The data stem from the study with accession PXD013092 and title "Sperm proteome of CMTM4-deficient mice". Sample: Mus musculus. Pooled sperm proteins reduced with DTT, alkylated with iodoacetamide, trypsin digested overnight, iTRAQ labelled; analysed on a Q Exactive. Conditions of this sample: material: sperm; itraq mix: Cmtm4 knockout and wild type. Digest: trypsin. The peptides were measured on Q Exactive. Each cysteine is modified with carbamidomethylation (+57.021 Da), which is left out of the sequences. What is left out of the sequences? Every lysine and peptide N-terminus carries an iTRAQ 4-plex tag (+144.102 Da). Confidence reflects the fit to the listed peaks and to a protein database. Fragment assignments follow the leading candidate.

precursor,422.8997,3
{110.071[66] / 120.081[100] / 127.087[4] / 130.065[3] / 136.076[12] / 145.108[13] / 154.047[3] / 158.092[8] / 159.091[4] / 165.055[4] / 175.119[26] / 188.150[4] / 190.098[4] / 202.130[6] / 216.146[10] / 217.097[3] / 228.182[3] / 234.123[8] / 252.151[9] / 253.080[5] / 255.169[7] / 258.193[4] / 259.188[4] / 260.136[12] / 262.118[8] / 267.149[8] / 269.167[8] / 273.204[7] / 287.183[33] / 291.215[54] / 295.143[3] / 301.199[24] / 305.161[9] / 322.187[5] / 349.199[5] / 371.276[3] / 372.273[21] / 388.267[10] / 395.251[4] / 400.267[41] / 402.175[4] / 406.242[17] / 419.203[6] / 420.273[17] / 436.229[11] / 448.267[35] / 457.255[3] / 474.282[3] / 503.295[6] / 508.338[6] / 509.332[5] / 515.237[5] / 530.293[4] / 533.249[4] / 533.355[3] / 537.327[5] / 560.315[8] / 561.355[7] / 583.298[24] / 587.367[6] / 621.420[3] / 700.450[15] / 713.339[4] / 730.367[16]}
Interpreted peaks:
110.071 → imm. H
120.081 → imm. F
145.108 → tag ion
158.092 → y1-17
175.119 → y1
188.150 → a1
216.146 → b1
234.123 → internal-FN-28
259.188 → a2
262.118 → internal-FN
267.149 → internal-FF-28
269.167 → b4^2+
287.183 → b2
295.143 → internal-FF
305.161 → y2-17
322.187 → y2
372.273 → a3
400.267 → b3
419.203 → y3-17
436.229 → y3
509.332 → a4
537.327 → b4
583.298 → y4
713.339 → y5-17
730.367 → y5
Hits:
#1 AALHFFNFR 0.99
Modified residues: only the fixed ones; Molecular formula: C59[13C]3H87N16[15N]O12; Theoretical neutral mass: 1265.6791 Da; Share of listed intensity explained: 57%; Backbone bonds with an ion: 8 of 8; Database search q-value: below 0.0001; From protein: Cystatin LXN-type domain-containing protein (Rarres1, Q8BVL6); Protein positions: 94-102; Taxon: Mus musculus; Precursor neutral mass: 1265.677 Da; Order not shown by the fragments: none